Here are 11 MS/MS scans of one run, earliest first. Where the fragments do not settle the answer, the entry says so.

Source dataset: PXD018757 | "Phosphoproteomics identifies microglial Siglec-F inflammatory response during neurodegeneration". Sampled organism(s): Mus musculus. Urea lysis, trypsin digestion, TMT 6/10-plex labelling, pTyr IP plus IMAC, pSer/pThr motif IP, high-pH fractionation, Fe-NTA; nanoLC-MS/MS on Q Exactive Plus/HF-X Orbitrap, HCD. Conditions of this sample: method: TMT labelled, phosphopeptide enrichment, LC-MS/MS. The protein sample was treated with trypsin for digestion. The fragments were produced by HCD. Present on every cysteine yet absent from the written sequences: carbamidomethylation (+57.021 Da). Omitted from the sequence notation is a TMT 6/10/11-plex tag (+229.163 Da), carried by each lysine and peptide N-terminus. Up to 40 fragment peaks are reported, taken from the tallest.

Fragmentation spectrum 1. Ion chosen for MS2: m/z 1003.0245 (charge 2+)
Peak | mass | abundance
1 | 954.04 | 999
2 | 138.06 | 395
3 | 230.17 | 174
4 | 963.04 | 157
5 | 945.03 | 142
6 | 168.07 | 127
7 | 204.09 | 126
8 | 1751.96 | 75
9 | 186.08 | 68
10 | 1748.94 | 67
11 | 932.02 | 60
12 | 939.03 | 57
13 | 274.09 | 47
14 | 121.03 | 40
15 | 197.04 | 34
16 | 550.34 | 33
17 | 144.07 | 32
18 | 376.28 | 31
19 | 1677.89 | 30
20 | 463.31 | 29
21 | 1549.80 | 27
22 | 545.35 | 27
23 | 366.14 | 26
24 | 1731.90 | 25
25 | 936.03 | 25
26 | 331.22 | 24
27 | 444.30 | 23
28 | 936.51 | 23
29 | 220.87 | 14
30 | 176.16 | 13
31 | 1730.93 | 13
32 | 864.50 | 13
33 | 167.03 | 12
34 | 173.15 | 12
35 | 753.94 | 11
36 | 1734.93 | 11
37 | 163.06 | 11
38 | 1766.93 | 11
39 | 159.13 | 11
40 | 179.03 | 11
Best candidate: TLTS[Phospho]GSRESNISSK 60%; or TLTSGS[Phospho]RESNISSK 30%
Same sequence; the site is what is uncertain.
Measured neutral mass: 2004.034 Da
Peak labels for the first candidate:
954.04,prec-H3PO4++
230.17,cleaved tag
550.34,y3
376.28,y1
463.31,y2
545.35,b3
331.22,b1
444.30,b2
864.50,y6

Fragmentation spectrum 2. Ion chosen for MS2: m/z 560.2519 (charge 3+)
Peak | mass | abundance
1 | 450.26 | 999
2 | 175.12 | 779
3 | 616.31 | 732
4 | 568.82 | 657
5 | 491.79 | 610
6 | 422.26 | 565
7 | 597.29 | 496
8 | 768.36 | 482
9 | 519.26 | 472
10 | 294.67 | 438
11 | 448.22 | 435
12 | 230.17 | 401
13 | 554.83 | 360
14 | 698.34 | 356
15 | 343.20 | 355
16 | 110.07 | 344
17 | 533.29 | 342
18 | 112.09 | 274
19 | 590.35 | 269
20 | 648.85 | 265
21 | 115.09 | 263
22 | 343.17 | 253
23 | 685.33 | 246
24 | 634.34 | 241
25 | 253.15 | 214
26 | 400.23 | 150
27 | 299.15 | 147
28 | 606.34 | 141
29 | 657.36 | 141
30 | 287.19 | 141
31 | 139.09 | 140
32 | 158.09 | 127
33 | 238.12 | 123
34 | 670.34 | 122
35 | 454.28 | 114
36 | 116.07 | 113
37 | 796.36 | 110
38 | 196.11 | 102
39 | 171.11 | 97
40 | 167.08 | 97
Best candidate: GYM[Oxidation]TPTS[Phospho]PAGSER 98%
Modifications: oxidation on M3 and phosphorylation on S7
Formula: C64[13C]4H109N17[15N]O27PS
Theoretical neutral mass: 1677.7272 Da
Measured neutral mass: 1677.734 Da
Peak labels:
450.26,b2
175.12,y1
616.31,y6
422.26,a2
597.29,b3
519.26,y5
448.22,y4
230.17,cleaved tag
698.34,b4
533.29,b3-CH4SO
112.09,Imm-R-NH3
343.17,y7-H3PO4++
685.33,y7-H3PO4
634.34,b4-CH4SO
287.19,b1
158.09,y1-NH3
670.34,a4

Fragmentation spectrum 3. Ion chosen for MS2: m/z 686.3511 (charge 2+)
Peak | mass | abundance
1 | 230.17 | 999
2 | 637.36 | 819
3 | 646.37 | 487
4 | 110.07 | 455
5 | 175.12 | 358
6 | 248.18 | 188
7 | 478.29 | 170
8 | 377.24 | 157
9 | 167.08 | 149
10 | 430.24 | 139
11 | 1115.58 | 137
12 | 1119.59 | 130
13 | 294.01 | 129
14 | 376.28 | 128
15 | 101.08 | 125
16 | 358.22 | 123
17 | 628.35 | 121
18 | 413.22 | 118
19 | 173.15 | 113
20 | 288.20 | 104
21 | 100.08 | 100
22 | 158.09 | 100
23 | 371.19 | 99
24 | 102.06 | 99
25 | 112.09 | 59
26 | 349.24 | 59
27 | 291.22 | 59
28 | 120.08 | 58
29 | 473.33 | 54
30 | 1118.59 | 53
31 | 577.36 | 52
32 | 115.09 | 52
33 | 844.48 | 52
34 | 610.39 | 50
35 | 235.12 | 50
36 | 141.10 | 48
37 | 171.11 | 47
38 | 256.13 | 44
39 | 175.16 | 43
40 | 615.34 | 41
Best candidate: FTVS[Phospho]PTPASR 98%
Modifications: phosphorylation on S4
Formula: C55[13C]4H96N14[15N]O20P
Theoretical neutral mass: 1370.6798 Da
Measured neutral mass: 1370.688 Da
Peak labels:
230.17,cleaved tag
637.36,prec-H3PO4++
175.12,y1
478.29,b2
377.24,b1
430.24,y4
628.35,y6
413.22,y4-NH3
158.09,y1-NH3
112.09,Imm-R-NH3
349.24,a1
120.08,Imm-F
577.36,b3
844.48,b6-H3PO4
256.13,internal-PAS

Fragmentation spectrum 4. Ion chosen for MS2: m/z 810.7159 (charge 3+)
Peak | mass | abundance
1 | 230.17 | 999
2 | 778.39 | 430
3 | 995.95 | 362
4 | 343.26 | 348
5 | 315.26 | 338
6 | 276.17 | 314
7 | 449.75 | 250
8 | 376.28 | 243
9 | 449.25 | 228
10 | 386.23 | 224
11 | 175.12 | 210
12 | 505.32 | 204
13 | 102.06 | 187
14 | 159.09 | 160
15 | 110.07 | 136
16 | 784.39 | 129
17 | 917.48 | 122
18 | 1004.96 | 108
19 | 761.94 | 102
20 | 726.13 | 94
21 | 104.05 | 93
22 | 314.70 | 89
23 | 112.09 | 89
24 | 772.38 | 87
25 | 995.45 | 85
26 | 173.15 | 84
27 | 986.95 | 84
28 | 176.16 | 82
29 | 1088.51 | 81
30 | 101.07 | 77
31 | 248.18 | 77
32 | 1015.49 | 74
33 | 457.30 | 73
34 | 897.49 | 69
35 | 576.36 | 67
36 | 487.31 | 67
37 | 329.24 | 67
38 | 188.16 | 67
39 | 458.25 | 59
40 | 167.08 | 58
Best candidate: LPSSSSEMGSQDGS[Phospho]PLRETR 80%; or LPSSSSEMGS[Phospho]QDGSPLRETR 5%
Same sequence; the site is what is uncertain.
Measured neutral mass: 2429.126 Da
Peak labels for the first candidate:
230.17,cleaved tag
343.26,b1
315.26,a1
276.17,y2
449.75,y8-H3PO4++ isotope
449.25,y8-H3PO4++
386.23,y6++
175.12,y1
102.06,Imm-E
917.48,b7
1004.96,b17-NH3++
104.05,Imm-M
112.09,Imm-R-NH3
101.07,Imm-Q
897.49,y8-H3PO4

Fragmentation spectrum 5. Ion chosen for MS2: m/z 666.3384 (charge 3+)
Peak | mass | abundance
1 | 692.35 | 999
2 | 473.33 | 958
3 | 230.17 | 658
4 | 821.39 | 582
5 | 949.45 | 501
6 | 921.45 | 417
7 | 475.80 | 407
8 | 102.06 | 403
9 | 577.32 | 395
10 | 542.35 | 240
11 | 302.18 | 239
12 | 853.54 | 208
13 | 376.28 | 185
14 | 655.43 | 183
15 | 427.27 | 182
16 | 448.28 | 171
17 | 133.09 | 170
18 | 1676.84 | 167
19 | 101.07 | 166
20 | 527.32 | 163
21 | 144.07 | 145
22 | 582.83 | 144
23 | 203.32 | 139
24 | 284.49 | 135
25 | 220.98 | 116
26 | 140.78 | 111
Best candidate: AFEDEQPPTLS[Phospho]PK 99%
Modifications: phosphorylation on S11
Formula: C81[13C]8H140N17[15N]2O30P
Theoretical neutral mass: 1995.9960 Da
Measured neutral mass: 1995.993 Da
Peak labels:
692.35,b4
473.33,y2
230.17,cleaved tag
821.39,b5
949.45,b6
921.45,a6
475.80,y7-H3PO4++
102.06,Imm-E
577.32,b3
542.35,y3-H3PO4
853.54,y6-H3PO4
376.28,y1
655.43,y4-H3PO4
427.27,y6-H3PO4++
448.28,b2
101.07,Imm-Q

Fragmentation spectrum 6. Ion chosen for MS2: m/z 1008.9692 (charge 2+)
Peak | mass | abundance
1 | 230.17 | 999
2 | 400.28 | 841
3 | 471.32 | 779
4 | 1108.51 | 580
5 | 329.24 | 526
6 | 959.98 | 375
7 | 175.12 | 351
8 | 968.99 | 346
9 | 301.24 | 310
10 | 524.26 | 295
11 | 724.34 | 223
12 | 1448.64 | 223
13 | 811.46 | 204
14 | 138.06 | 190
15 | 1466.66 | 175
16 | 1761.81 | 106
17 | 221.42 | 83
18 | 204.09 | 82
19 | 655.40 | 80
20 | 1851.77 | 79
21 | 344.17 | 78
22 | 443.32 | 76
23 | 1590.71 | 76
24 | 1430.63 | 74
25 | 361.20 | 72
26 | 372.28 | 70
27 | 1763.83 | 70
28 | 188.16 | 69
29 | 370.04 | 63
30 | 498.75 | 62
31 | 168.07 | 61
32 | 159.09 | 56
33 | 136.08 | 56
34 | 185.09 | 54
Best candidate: VAAPSSS[Phospho]PSAEAEYWR 80%; or VAAPSS[Phospho]SPSAEAEYWR 15%
Same sequence; the site is what is uncertain.
Measured neutral mass: 2015.924 Da
Peak labels for the first candidate:
230.17,cleaved tag
400.28,b2
471.32,b3
1108.51,y9
329.24,b1
959.98,prec-H3PO4++
175.12,y1
301.24,a1
524.26,y3
724.34,y5
1448.64,y13-H3PO4
811.46,b7-H3PO4
655.40,b5
344.17,y2-NH3
443.32,a3
1590.71,y15-H3PO4
361.20,y2
372.28,a2
159.09,Imm-W
136.08,Imm-Y
185.09,internal-PS

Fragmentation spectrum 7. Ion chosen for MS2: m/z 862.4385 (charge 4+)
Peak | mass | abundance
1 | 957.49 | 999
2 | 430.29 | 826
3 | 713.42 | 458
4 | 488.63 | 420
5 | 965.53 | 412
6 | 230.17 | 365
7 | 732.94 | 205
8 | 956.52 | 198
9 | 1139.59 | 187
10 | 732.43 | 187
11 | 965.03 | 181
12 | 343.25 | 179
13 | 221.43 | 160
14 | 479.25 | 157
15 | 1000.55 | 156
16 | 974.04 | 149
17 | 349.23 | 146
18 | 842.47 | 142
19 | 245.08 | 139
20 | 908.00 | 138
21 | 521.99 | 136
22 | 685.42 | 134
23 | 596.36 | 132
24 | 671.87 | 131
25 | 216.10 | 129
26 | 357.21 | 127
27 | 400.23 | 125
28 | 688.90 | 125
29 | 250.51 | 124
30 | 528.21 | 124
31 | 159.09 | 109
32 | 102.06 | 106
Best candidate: LSPWEDLSQAPTM[Oxidation]DS[Phospho]PLEKNPRPAGR 60%; or LSPWEDLS[Phospho]QAPTM[Oxidation]DSPLEKNPRPAGR 20%; or LSPWEDLSQAPT[Phospho]M[Oxidation]DSPLEKNPRPAGR 10%
Same sequence; the site is what is uncertain.
Measured neutral mass: 3445.725 Da
Peak labels for the first candidate:
957.49,b6
430.29,b2
713.42,b4
488.63,y11+++
230.17,cleaved tag
732.94,y11++ isotope
1139.59,b8-H2O
732.43,y11++
343.25,b1
245.08,internal-ED
216.10,internal-SQ
400.23,y4
528.21,internal-PWED
159.09,Imm-W
102.06,Imm-E

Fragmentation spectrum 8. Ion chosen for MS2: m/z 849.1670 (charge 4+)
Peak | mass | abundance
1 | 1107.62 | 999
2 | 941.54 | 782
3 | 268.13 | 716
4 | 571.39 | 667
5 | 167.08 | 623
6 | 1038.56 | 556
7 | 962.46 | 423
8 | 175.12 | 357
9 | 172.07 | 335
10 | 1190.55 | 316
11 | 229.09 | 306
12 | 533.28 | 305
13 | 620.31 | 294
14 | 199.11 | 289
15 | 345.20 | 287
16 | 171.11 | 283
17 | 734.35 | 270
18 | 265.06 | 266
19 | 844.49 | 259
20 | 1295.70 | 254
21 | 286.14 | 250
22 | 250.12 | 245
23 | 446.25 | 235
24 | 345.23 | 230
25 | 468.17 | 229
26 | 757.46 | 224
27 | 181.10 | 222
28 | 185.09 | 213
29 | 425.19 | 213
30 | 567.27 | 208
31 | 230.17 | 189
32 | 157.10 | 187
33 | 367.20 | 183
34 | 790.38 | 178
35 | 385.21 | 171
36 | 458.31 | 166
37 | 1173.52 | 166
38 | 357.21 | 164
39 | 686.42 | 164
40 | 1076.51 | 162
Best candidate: DTSSNDINGGVEPTPSTVSTPS[Phospho]PSADLLGLR 95%
Modifications: phosphorylation on S22
Formula: C136[13C]4H231N37[15N]O57P
Theoretical neutral mass: 3392.6187 Da
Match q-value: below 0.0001
Measured neutral mass: 3392.639 Da
Peak labels:
1107.62,y11-H3PO4
941.54,y9
268.13,internal-GVE-H2O
571.39,y5
167.08,internal-PS-H2O
962.46,b7
175.12,y1
172.07,internal-NG
1190.55,b10
229.09,internal-NGG
533.28,b3
620.31,b4
199.11,internal-PT
345.20,b1
171.11,internal-LG
734.35,b5
265.06,internal-PS[Phospho]
844.49,y8
1295.70,y13-H3PO4
286.14,internal-GVE
446.25,b2
345.23,y3
757.46,y7
181.10,internal-PT-H2O
185.09,internal-PS
230.17,cleaved tag
157.10,internal-GV
385.21,internal-PSTV
458.31,y4
1173.52,b10-NH3
686.42,y6
1076.51,b8

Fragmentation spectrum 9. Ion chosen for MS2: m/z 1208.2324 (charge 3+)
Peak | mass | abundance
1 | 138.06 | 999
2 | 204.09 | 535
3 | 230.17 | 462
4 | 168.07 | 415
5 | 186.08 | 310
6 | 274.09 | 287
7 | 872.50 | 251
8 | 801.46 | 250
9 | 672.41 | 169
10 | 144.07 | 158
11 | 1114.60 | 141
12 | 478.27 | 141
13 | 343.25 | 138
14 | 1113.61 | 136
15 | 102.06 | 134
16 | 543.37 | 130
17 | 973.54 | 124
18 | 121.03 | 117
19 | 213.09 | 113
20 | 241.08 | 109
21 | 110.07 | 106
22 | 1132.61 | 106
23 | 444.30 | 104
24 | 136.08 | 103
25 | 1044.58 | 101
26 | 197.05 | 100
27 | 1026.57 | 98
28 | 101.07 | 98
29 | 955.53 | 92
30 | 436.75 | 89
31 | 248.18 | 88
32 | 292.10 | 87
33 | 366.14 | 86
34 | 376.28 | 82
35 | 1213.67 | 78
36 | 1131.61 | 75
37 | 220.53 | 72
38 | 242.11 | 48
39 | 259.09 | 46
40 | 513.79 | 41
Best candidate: LTVEEATASVS[Phospho]EGGGLQGITM[Oxidation]KDSDEEEEG 35%; or LTVEEATASVSEGGGLQGITM[Oxidation]KDS[Phospho]DEEEEG 30%; or LTVEEATASVSEGGGLQGIT[Phospho]M[Oxidation]KDSDEEEEG 20%
Same sequence; the site is what is uncertain.
Measured neutral mass: 3621.675 Da
Peak labels for the first candidate:
230.17,cleaved tag
872.50,b6
801.46,b5
672.41,b4
1114.60,b9-H2O isotope
343.25,b1
1113.61,b9-H2O
102.06,Imm-E
543.37,b3
973.54,b7
444.30,b2
1044.58,b8
1026.57,b8-H2O
101.07,Imm-Q
955.53,b7-H2O
1131.61,b9

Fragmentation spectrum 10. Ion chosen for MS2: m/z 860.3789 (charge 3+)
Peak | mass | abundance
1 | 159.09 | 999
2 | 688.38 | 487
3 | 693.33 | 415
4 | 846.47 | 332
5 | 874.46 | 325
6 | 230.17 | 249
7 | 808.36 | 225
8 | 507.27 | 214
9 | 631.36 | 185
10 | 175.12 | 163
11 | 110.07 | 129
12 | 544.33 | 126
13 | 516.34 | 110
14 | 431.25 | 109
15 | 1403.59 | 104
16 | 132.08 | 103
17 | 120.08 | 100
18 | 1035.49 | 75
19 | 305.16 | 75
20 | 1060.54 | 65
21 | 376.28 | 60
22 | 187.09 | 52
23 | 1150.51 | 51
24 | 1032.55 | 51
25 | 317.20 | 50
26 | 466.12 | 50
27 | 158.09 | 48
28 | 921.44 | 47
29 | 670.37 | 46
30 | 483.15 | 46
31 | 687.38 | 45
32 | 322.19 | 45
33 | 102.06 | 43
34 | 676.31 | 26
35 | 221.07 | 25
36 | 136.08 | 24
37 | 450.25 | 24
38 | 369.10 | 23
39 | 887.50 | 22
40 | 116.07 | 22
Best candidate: SNISGWWSS[Phospho]DDNLDGEGGAFR 50%; or SNISGWWS[Phospho]SDDNLDGEGGAFR 45%
Same sequence; the site is what is uncertain.
Measured neutral mass: 2578.115 Da
Peak labels for the first candidate:
159.09,Imm-W
688.38,b5
693.33,y7
846.47,a6
874.46,b6
230.17,cleaved tag
808.36,y8
507.27,y5
631.36,b4
175.12,y1
544.33,b3
516.34,a3
431.25,b2
120.08,Imm-F
1035.49,y10
305.16,y2-NH3
1060.54,b7
1150.51,y11
1032.55,a7
317.20,b1
158.09,y1-NH3
921.44,y9
670.37,b5-H2O
322.19,y2
102.06,Imm-E
676.31,y7-NH3
450.25,y4

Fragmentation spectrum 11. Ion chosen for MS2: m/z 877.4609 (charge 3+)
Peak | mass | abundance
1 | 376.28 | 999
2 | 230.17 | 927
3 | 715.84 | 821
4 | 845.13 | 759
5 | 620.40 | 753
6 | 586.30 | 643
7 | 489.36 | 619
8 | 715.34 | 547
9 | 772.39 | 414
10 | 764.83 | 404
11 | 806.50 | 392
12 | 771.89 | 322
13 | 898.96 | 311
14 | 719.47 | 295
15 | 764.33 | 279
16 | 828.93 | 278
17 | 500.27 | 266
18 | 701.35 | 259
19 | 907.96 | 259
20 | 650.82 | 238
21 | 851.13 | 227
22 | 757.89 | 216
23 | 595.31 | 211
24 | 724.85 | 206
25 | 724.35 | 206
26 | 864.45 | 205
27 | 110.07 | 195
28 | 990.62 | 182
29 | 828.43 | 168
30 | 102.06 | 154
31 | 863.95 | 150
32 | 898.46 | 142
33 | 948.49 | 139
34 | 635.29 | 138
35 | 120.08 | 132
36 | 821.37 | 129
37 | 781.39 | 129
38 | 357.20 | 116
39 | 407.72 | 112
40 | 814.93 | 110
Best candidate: SNS[Phospho]GRELTDEEILASVMIK 55%; or S[Phospho]NSGRELTDEEILASVMIK 45%
Same sequence; the site is what is uncertain.
Measured neutral mass: 2629.361 Da
Peak labels for the first candidate:
376.28,y1
230.17,cleaved tag
715.84,b11-H3PO4++ isotope
620.40,y3
586.30,b9-H3PO4++
489.36,y2
715.34,b11-H3PO4++
772.39,b12-H3PO4++ isotope
764.83,b11++ isotope
806.50,y5
771.89,b12-H3PO4++
719.47,y4
764.33,b11++
828.93,b13-H3PO4++ isotope
500.27,b3-H3PO4
650.82,b10-H3PO4++
864.45,b14-H3PO4++ isotope
990.62,y7
828.43,b13-H3PO4++
102.06,Imm-E
863.95,b14-H3PO4++
635.29,b9++
357.20,b5-H3PO4++